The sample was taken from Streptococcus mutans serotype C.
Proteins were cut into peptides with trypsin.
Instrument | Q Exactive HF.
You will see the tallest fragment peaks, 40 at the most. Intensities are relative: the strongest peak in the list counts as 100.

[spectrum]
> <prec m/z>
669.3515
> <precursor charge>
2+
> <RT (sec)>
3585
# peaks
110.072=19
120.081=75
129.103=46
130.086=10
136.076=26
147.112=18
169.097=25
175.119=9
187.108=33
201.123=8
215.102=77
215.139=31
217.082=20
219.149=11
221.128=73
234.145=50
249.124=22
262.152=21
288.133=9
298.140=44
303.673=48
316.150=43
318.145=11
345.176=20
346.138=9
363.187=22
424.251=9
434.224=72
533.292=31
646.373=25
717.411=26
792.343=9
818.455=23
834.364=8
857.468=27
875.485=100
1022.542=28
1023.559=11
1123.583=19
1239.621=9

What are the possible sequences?
VDTFGTALVAESK
Reliability: 0.99

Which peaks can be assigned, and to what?
120.081 = imm(F) | 129.103 = y1-H2O | 130.086 = y1-NH3 | 147.112 = y1 | 187.108 = a2 | 215.102 = b2 | 217.082 = internal DT | 221.128 = internal TF-CO | 234.145 = y2 | 249.124 = internal TF | 298.140 = b3-H2O | 316.150 = b3 | 345.176 = y3-H2O | 363.187 = y3 | 434.224 = y4 | 533.292 = y5 | 646.373 = y6 | 717.411 = y7 | 818.455 = y8 | 857.468 = y9-H2O | 875.485 = y9 | 1022.542 = y10 | 1123.583 = y11

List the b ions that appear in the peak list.
b2 and b3.

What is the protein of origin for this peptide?
S-adenosylmethionine synthase (metK, Q8DT23), residues 325 to 337.

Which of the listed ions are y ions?
y1, y2, y3, y4, y5, y6, y7, y8, y9, y10 and y11.

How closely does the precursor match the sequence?
The error is +0.7 ppm, given a calculated m/z of 669.3510.